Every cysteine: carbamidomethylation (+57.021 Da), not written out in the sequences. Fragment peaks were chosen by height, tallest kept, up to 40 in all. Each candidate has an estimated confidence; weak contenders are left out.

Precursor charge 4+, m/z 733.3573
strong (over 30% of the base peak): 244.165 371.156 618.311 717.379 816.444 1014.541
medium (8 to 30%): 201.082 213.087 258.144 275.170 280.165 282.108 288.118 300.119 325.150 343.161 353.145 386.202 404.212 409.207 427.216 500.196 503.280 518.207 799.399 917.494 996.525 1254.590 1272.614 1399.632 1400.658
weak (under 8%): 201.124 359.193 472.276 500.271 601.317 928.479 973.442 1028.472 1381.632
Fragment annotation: 717.379 = y6 | 1014.541 = y9 | 618.311 = y5 | 816.444 = y7 | 371.156 = b4-H2O | 503.280 = y4 | 275.170 = y2 | 917.494 = y8 | 300.119 = b3-H2O | 500.196 = b5-H2O | 996.525 = y9-H2O | 518.207 = b5 | 1272.614 = y11 | 343.161 = int. VEN | 288.118 = int. SAE | 427.216 = int. EPTV | 325.150 = int. VEN-H2O | 386.202 = y3-H2O | 404.212 = y3 | 213.087 = b2-H2O | 258.144 = y2-NH3 | 201.124 = int. TV | 359.193 = y6^2 | 500.271 = int. KIEE | 472.276 = int. ETKI
ID: ETSAEPTVENEETKIEEPTVVDVEQK
How sure: 90%
Runners-up: none found
Mods: none
Chemical formula: C123H200N30O52
Monoisotopic mass: 2929.3928 Da
Explained intensity: 73%
Bond coverage: 10 of 25
Protein's organism: Sordaria macrospora
Precursor neutral mass: 2929.400 Da
Order not shown by the fragments: E1-E5, P6-I15, Q25-K26

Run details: Organism: Sordaria macrospora. Sample conditions: strain: R19027 (wild type); genotype: wild type; genome: PRJNA391581; material: mycelium; time: 7 days; medium: BMM liquid medium; method: trypsin digestion, pH 8. The peptides come from proteins digested with trypsin.